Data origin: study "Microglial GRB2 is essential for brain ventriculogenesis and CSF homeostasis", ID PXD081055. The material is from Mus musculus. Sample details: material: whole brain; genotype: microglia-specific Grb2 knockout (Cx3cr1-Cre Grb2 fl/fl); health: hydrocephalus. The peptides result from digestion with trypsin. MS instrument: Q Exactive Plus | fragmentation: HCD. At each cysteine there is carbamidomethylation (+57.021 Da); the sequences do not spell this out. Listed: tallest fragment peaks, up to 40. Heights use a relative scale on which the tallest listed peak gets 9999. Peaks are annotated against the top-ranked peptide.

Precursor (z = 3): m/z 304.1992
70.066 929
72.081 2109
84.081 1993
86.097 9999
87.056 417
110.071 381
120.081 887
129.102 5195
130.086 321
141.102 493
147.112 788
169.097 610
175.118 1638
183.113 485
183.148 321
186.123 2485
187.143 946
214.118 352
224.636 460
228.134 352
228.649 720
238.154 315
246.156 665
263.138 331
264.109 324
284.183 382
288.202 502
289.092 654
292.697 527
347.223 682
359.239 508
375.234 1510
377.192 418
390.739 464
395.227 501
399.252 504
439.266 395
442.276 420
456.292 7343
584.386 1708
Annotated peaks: imm(L/I) = 86.097 | y4 = 456.292 | NV-CO internal = 186.123 | imm(V) = 72.081 | imm(K-NH3) = 84.081 | y5 = 584.386 | y1 = 175.118 | imm(P) = 70.066 | y4²⁺ = 228.649 | y2 = 246.156 | y5²⁺ = 292.697 | y3 = 359.239 | y7²⁺ = 399.252 | y7-NH3²⁺ = 390.739 | imm(N) = 87.056 | y4-NH3 = 439.266 | y5-NH3²⁺ = 284.183 | b2 = 228.134 | NV internal = 214.118
Proposed sequence: LNVKPLAR
P(correct): 99%
Mods: none; Molecular formula: C41H75N13O10; Monoisotopic mass: 909.5760 Da; Explained intensity: 67%; Backbone bonds with an ion: 7 of 7; Protein's organism: Mus musculus; Precursor neutral mass: 909.576 Da; Residues the ladder does not order: none